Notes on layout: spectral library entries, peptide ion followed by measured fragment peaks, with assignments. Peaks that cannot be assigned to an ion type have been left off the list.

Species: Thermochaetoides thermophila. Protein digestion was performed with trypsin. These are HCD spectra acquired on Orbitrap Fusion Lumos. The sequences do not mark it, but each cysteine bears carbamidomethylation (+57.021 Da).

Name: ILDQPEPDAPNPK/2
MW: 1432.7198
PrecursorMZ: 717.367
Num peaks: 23
199.107 8 internal PE-CO
199.180 35 a2
209.091 7 internal PE-H2O
226.118 15 internal QP
226.155 8 y2-H2O
227.103 17 internal PE
227.175 23 b2
244.092 16 internal DQ
244.165 16 y2
342.201 16 b3
369.693 9 y7++
455.261 25 y4
482.741 8 y9++
495.220 8 internal PDAPN
510.220 6 internal PEPDA
526.299 18 y5
537.763 7 y10-H2O++
738.378 56 y7
849.407 6 y8-H2O
867.425 6 y8
964.472 100 y9
1075.502 12 y10-NH3
1207.560 22 y11
Confidence: secure

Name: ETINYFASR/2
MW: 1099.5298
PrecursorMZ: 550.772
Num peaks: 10
203.102 11 a2
213.087 17 b2-H2O
231.096 18 b2
262.151 35 y2
333.188 31 y3
480.256 71 y4
643.319 47 y5
740.335 13 y6-NH3
757.361 100 y6
870.448 36 y7
Confidence: secure

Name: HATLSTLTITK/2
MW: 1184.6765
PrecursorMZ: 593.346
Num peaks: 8
181.108 37 a2
209.103 100 b2
248.160 41 y2
584.339 27 precursor-H2O++
807.436 22 b8-H2O
876.537 12 y8
977.585 50 y9
1048.623 35 y10
Confidence: secure

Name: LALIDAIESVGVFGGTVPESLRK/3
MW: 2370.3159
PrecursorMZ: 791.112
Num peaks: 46
185.128 76 b2
199.180 23 internal LI-CO
227.175 8 internal LI
229.118 6 internal ID
243.133 6 internal IE
244.129 4 internal SVG
298.212 60 b3
300.155 22 internal IDA
303.213 5 y2
342.202 12 internal LID
365.217 7 y6++
373.172 4 internal ESVG
383.301 7 a4
411.297 6 b4
413.239 18 internal ALID
429.197 6 internal DAIE
503.330 13 y4
526.323 5 b5
595.830 9 y11++
597.361 11 b6
673.875 10 y13++
710.443 4 b7
712.397 4 y6-NH3
723.407 5 y14++
729.425 100 y6
766.924 11 y15++
822.440 7 y16-H2O++
828.494 10 y7
831.445 19 y16++
887.988 15 y17++
923.506 13 y18++
929.541 9 y8
981.019 48 y19++
986.562 19 y9
1037.560 24 y20++
1043.583 73 y10
1094.102 13 y21++
1129.625 5 y22++
1172.646 5 y11-H2O
1173.634 5 y11-NH3
1190.651 85 y11
1289.716 14 y12
1346.740 67 y13
1445.810 12 y14
1532.844 15 y15
1661.882 10 y16
Confidence: secure